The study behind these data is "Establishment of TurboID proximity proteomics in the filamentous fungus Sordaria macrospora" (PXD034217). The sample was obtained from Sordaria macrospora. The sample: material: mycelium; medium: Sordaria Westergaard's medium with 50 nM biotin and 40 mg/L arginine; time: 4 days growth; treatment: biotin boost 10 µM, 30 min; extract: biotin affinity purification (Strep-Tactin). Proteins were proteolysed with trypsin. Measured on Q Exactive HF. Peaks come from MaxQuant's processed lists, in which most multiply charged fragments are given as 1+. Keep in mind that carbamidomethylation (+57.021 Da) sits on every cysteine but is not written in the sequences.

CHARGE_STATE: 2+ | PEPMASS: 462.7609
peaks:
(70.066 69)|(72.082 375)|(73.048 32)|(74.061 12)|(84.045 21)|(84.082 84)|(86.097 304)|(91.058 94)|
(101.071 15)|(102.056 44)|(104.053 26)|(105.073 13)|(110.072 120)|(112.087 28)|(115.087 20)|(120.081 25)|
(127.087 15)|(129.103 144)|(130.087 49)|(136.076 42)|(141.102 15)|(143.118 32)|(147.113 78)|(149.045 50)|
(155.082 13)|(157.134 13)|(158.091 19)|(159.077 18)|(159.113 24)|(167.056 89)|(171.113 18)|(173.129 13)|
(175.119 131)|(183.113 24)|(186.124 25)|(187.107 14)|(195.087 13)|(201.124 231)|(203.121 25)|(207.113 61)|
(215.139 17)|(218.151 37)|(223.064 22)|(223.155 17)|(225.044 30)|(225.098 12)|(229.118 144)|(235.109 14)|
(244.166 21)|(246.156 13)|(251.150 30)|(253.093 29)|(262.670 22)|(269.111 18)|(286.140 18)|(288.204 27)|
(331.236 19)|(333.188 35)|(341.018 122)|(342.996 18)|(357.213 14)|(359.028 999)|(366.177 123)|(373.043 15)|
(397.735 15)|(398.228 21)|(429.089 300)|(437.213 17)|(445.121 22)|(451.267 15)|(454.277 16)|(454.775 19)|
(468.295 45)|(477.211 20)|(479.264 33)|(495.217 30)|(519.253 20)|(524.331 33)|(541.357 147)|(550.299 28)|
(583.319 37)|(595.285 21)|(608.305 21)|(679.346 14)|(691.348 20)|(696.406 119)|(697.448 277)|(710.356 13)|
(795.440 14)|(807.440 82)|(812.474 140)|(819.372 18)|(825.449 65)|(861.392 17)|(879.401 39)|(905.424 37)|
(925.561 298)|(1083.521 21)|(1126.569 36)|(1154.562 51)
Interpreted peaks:
147.113 y1 +K
218.151 y2 +A
331.236 y3 +I
468.295 y4 +H
583.319 y5 +D
696.406 y6 +I
825.449 y7 +E
229.118 b2 +VE
129.103 y1-H2O
130.087 y1-NH3
451.267 y4-NH3
807.440 y7-H2O
201.124 a2
366.177 internal IDH
437.213 internal DHIA
479.264 internal IDHI
495.217 internal EIDH
72.082 imm. V
84.045 imm. E-H2O
84.082 imm. K-NH3
86.097 imm. L/I
102.056 imm. E
110.072 imm. H
Candidates, best first: {"VEIDHIAK": "99%"}
Modified residues: none
Chemical formula: C41H69N11O13
Matched intensity: 35%
Bond coverage: 7 of 7
From protein: PCI domain-containing protein (SMACR_02340, A0A8S8ZYV4)
Protein's organism: Sordaria macrospora
Measured neutral mass: 923.507 Da
Residues the ladder does not order: none